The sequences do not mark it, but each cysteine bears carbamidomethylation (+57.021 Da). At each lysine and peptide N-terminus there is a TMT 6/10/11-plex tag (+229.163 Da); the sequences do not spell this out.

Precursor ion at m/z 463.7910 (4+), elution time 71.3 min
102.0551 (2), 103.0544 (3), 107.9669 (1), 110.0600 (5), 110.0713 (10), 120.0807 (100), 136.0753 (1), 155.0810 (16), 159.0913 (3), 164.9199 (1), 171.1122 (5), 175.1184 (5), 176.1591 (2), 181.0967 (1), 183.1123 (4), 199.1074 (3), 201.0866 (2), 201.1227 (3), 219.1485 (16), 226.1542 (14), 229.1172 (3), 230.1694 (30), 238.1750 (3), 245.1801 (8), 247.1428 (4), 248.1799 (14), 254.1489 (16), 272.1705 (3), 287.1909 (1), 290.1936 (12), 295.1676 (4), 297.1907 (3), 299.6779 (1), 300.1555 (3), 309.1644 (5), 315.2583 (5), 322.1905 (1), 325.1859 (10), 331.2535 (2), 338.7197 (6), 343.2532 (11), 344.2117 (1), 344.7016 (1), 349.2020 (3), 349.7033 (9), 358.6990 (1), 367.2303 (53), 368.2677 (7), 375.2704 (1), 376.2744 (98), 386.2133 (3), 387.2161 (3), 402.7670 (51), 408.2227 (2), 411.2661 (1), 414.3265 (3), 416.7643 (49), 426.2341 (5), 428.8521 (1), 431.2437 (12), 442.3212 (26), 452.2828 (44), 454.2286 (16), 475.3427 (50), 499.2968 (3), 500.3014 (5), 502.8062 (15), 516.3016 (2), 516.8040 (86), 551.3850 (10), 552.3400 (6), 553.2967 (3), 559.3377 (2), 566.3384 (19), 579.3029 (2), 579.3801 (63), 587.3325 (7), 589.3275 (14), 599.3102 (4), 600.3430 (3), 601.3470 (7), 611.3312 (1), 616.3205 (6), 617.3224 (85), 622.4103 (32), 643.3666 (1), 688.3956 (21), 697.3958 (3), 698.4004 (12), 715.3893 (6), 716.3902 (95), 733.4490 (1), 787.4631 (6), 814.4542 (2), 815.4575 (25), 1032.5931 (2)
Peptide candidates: {"LVHPGVAEVVFVK": 0.99}
Modified residues: only the fixed ones
Calculated mass: 1851.1388 Da
Precursor mass error: -2.1 ppm
Matched intensity: 61%
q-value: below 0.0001
Protein: Polymerase delta-interacting protein 3 (Poldip3, Q8BG81)
Organism: Mus musculus
Measured neutral mass: 1851.135 Da
Stretches of unproven order: none
Explained peaks: 120.0807 immonium F, 376.2744 y1, 516.8040 b8++, 579.3801 b3, 367.2303 b5++, 475.3427 y2, 416.7643 b6++, 452.2828 b7++, 622.4103 y3, 230.1694 tag ion, 442.3212 b2, 566.3384 b9++, 219.1485 int(VF-CO), 254.1489 int(PGV), 155.0810 int(PG), 454.2286 int(PGVAE), 290.1936 b3++, 343.2532 b1, 325.1859 int(PGVA), 110.0713 immonium H, 551.3850 a3, 338.7197 b4++, 171.1122 int(VA), 315.2583 a1, 247.1428 int(VF), 201.1227 int(EV-CO), 238.1750 y2++, 229.1172 int(EV), 414.3265 a2, 300.1555 int(VAE), 553.2967 int(PGVAEV), 102.0551 immonium E, 201.0866 int(AE), 1032.5931 b8, 733.4490 b5

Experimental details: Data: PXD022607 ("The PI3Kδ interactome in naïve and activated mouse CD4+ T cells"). Organism(s): Mus musculus. Experimental condition: material: CD4+ T cell blasts; extract: streptavidin affinity purification; mixed: p110δ-AviTag vs control pull-down, unstimulated vs TCR-stimulated. Digested with trypsin. Acquisition details: instrument Q Exactive Plus, fragmentation HCD.